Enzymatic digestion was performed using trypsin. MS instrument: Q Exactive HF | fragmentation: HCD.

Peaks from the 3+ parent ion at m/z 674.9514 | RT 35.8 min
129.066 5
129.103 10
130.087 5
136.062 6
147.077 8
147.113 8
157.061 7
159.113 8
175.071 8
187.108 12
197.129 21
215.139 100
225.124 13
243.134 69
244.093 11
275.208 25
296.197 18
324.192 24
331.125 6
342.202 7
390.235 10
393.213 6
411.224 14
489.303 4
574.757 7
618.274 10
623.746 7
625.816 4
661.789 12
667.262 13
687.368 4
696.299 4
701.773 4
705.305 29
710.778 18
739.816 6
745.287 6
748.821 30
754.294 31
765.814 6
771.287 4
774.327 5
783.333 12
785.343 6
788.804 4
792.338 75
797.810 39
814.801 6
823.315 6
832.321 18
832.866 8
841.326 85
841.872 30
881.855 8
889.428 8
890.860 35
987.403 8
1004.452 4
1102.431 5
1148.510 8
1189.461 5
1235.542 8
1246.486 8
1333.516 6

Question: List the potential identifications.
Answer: ELVSSSSSGSDSDS(+79.97)EVDKK
Conf.: very high

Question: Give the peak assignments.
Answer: y1-H2O 129.103; y1-NH3 130.087; internal-SS-CO 147.077; y1 147.113; internal-SS-H2O 157.061; internal-SS 175.071; y3-NH3²⁺ 187.108; a2 215.139; b2-H2O 225.124; b2 243.134; y2 275.208; b3-H2O 324.192; b3 342.202; y3 390.235; b4-H2O 411.224; y4 489.303; y11-H3PO4²⁺ 574.757; y12-H3PO4²⁺ 618.274; y11²⁺ 623.746; y13-H3PO4²⁺ 661.789; y12²⁺ 667.262; y6-H3PO4 687.368; y13-H2O²⁺ 701.773; y14-H3PO4²⁺ 705.305; y13²⁺ 710.778; y14-H2O²⁺ 745.287; y15-H3PO4²⁺ 748.821; y14²⁺ 754.294; y6 785.343; y15-H2O²⁺ 788.804; y16-H3PO4²⁺ 792.338; y15²⁺ 797.810; y16-H2O²⁺ 832.321; y16²⁺ 841.326; y17-H3PO4²⁺ 841.872; y17-H2O²⁺ 881.855; y8-H3PO4 889.428; y17²⁺ 890.860; y8 987.403; y9-H3PO4 1004.452; y9 1102.431; y11-H3PO4 1148.510; y10 1189.461; y12-H3PO4 1235.542; y11 1246.486; y12 1333.516